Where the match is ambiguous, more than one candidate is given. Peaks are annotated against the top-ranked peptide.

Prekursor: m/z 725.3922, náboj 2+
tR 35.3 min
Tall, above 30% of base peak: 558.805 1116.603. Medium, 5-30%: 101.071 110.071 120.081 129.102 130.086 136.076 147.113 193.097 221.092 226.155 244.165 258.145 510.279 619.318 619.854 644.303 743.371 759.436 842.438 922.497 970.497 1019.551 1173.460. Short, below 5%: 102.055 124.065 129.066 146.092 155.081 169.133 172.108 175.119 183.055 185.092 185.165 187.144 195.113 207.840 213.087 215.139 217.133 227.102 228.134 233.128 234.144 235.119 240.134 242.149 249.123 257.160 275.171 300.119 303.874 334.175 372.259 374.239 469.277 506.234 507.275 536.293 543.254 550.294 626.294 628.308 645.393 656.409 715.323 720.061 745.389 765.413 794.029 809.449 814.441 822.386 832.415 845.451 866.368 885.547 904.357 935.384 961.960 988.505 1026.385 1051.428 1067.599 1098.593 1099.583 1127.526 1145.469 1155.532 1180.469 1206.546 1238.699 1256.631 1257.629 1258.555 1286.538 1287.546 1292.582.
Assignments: y1 +K = 147.113, y2 +Q = 275.171, y3 +V = 374.239, y6 +ATV = 645.393, y7 +N = 759.436, y8 +Y = 922.497, y9 +P = 1019.551, y9 2+ = 510.279, y10 +P = 1116.603, y10 2+ = 558.805, b2 +GY = 221.092, b3 +I = 334.175, y1-H2O = 129.102, y1-NH3 = 130.086, y2-H2O = 257.160, y2-NH3 = 258.145, y10-H2O = 1098.593, y10-NH3 = 1099.583, y10-NH3 2+ = 550.294, a2 = 193.097, internal PP = 195.113, internal VQ = 228.134, internal PPYNA = 543.254, internal PPYNAT = 644.303, immonium Q = 101.071, immonium Y = 136.076
Possible identities:
1. GYIPPYNATVVQK (confident)
Modified residues: none
Elemental formula: C68H104N16O19
Mass error: +2.4 ppm
Share of listed intensity explained: 57%
Backbone bonds with an ion: 9 of 12
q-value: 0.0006
Protein: Glutamyl-tRNA(Gln) amidotransferase subunit A, mitochondrial (QRSL1, Q9H0R6)
Position in protein: 95-107
Taxon: Homo sapiens
Neutral mass: 1448.770 Da

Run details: Organism of origin: Homo sapiens. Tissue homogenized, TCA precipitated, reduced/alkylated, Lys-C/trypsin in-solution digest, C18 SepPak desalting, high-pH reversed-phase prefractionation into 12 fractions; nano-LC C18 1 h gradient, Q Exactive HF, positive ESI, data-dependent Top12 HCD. Conditions of this sample: material: right atrium biopsy; clinical group: mitral valve regurgitation; fraction: 8. Cleaved with trypsin. Fragmented using HCD.